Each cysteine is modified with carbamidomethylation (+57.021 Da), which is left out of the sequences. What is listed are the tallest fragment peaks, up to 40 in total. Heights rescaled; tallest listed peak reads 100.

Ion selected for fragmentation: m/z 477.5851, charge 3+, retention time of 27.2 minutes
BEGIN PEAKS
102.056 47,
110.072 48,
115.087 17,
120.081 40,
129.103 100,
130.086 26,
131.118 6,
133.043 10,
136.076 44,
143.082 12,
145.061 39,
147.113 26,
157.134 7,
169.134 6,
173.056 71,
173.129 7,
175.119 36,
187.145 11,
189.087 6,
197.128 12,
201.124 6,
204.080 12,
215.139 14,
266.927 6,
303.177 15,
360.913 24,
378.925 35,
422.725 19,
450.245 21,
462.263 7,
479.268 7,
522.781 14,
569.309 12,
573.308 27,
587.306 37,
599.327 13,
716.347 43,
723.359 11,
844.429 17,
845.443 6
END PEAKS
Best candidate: [+43.0058]-EITSLKEHFGAR (confidence 0.99)
Mods: carbamylation on the N-terminus; Theoretical neutral mass: 1429.7314 Da; Precursor mass error: +1.5 ppm; Explained intensity: 57%; Bonds covered: 10 of 11; Protein: CAP-Gly domain-containing linker protein 1 (CLIP1, P30622); Residues: 569-580; Neutral mass: 1429.733 Da
Identified fragments:
BEGIN PEAKS
102.056 47 immonium E,
110.072 48 immonium H,
115.087 17 ?,
120.081 40 immonium F,
129.103 100 ?,
130.086 26 ?,
131.118 6 ?,
133.043 10 ?,
136.076 44 ?,
143.082 12 ?,
145.061 39 a1,
147.113 26 ?,
157.134 7 ?,
169.134 6 ?,
173.056 71 b1,
173.129 7 internal SL-CO,
175.119 36 y1,
187.145 11 internal IT-CO,
189.087 6 internal TS,
197.128 12 internal IT-H2O,
201.124 6 internal SL,
204.080 12 ?,
215.139 14 internal IT,
266.927 6 ?,
303.177 15 y3,
360.913 24 ?,
378.925 35 ?,
422.725 19 b7++,
450.245 21 y4,
462.263 7 ?,
479.268 7 y8++,
522.781 14 y9++,
569.309 12 ?,
573.308 27 y10++,
587.306 37 b5,
599.327 13 ?,
716.347 43 y6,
723.359 11 ?,
844.429 17 ?,
845.443 6 ?
END PEAKS

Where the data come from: The sample derives from Homo sapiens. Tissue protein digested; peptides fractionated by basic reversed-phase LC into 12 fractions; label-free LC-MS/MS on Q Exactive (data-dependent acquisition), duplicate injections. Recorded for this sample: material: lung tissue; clinical group: lung squamous cell carcinoma tumor; method: label-free LC-MS/MS, Q Exactive, basic reversed-phase fractionation; fraction: bRPLC fraction 08. Proteins were cut into peptides with trypsin. Fragmentation = HCD.